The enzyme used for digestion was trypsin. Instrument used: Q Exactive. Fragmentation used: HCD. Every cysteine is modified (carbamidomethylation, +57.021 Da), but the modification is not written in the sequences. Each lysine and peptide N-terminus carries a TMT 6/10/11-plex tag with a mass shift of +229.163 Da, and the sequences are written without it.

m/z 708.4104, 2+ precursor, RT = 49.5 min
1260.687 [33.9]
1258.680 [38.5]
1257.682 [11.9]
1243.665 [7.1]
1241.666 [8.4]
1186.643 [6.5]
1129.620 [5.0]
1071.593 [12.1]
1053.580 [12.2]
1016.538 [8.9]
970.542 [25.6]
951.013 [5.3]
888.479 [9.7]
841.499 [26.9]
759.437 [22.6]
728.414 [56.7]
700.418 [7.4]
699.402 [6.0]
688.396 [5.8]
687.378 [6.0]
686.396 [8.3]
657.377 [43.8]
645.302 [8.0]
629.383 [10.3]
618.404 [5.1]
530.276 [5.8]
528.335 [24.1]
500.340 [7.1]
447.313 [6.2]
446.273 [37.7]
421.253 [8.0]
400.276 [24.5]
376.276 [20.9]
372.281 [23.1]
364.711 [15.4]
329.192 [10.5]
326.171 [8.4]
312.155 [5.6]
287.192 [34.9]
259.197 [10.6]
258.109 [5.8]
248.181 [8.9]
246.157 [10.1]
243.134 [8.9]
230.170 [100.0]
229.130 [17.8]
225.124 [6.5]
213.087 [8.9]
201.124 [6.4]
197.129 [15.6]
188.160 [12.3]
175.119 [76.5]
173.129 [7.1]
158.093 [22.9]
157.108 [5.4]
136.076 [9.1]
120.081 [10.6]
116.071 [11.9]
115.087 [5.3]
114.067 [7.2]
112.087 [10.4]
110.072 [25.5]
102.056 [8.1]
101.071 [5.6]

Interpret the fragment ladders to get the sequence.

The precursor at m/z 708.4104 with charge 2+ has a neutral mass of 1414.806 Da.

y series (read from the C-terminus; start 19.018, water plus a proton):
y1 175.119: +156.101 = R
y2 246.157: +71.038 = A
y4 446.273: +200.116 = a gap, perhaps L/I + S, or T + V
y6 688.396: +242.123 = a gap, perhaps E + L/I
y7 759.437: +71.041 = A
y8 888.479: +129.042 = E
y9 1016.538: +128.059 = Q
y10 1129.620: +113.082 = L/I
Remainder from the last y ion to MH+: 286.19 = G with the terminal +229.16

b ions read from the N-terminal end; the starting point is a proton (1.007):
b1 287.192: +286.185 = G with the terminal +229.16
b2 400.276: +113.084 = L/I
b3 528.335: +128.059 = Q
b4 657.377: +129.042 = E
b5 728.414: +71.037 = A
b6 841.499: +113.085 = L/I
b7 970.542: +129.043 = E
b8 1071.593: +101.051 = T
Taking water and the last b ion from MH+ leaves 326.21 = residues not identified by this step

Across the two ladders, b 1071.593 to the complement of y 246.157: 99.07 = V

Answer: the peptide is GLQEALETVAR, with calculated mass 1414.798 Da. Note that the steps do not separate L from I.

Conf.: very high, 99%
Assigned peaks: 230.17 is tag ion, 175.12 is y1, 728.41 is b5, 657.38 is b4, 446.27 is y4, 287.19 is b1, 841.50 is b6, 970.54 is b7, 400.28 is b2, 528.34 is b3, 372.28 is a2, 158.09 is y1-NH3, 759.44 is y7, 229.13 is y2-NH3, 1053.58 is b8-H2O, 1071.59 is b8, 259.20 is a1, 112.09 is imm R-NH3, 629.38 is a4, 246.16 is y2, 888.48 is y8, 243.13 is internal-LE, 1016.54 is y9, 102.06 is imm E, 700.42 is a5, 500.34 is a3, 173.13 is internal-TV-CO, 225.12 is internal-LE-H2O, 201.12 is internal-TV, 699.40 is prec-H2O++, 688.40 is y6, 258.11 is internal-QE, 101.07 is imm Q, 157.11 is y1-H2O, 1129.62 is y10